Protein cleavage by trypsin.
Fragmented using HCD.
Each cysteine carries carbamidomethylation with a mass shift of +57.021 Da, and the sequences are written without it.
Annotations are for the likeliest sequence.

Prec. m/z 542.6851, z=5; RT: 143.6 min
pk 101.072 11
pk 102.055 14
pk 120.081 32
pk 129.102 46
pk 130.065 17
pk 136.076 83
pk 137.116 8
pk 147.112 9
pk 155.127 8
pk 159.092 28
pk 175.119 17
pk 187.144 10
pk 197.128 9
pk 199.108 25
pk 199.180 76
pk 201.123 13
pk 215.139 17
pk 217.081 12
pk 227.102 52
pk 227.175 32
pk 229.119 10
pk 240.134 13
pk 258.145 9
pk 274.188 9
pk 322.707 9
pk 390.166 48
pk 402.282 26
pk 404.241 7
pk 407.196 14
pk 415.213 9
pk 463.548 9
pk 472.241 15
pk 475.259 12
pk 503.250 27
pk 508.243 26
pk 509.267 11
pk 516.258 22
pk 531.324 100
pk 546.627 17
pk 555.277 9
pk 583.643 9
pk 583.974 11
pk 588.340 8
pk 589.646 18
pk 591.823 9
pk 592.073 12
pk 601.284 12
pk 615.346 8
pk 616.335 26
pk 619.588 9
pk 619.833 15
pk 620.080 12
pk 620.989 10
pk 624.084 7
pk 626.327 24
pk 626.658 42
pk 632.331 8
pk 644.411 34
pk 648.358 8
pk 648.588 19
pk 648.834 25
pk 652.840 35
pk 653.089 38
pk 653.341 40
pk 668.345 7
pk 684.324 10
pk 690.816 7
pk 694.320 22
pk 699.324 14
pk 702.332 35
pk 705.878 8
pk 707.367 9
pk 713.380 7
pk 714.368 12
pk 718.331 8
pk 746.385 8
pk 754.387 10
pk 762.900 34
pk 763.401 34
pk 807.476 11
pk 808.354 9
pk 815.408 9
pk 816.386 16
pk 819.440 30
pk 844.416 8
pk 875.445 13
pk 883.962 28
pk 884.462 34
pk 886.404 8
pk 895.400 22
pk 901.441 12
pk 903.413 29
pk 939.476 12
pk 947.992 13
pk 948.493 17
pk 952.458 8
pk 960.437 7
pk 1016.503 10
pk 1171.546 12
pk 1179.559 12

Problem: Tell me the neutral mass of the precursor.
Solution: It is 2708.389 Da, since (m/z − 1.00728) × 5 gives that value.

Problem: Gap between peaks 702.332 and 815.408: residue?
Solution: Between the peaks lies a gap of 113.076, matching leucine or isoleucine (L/I), for which the residue mass is 113.084.

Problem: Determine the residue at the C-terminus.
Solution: Arginine, i.e. R.

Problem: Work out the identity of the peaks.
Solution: immonium Q = 101.072, immonium E = 102.055, immonium F = 120.081, immonium Y = 136.076, y1 = 175.119, b2 = 217.081, y2 = 274.188, y5^2 = 322.707, y3 = 402.282, y6^2 = 404.241, b8^2 = 472.241, y4 = 531.324, y13^3 = 546.627, b5-H2O = 555.277, y14^3 = 589.646, y15^3 = 632.331, y5 = 644.411, y10^2 = 648.358, b6-H2O = 684.324, b12-NH3^2 = 699.324, b6 = 702.332, y11^2 = 705.878, y12-NH3^2 = 754.387, y12^2 = 762.900, y12^2 13C = 763.401, y6 = 807.476, b7 = 815.408, y13^2 = 819.440, y14-NH3^2 = 875.445, y14^2 = 883.962, y14^2 13C = 884.462, y15-NH3^2 = 939.476, y15^2 = 947.992, y15^2 13C = 948.493

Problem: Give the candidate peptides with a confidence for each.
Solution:
1. TN[Deamidated]EKVELQELNDRFANYIEKVR	high

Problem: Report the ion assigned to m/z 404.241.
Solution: Ion y6^2 is the peak at m/z 404.241: the last 6 residues (YIEKVR), charge 2+.

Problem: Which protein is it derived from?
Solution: Desmin (DES, P17661), residues 106 to 127.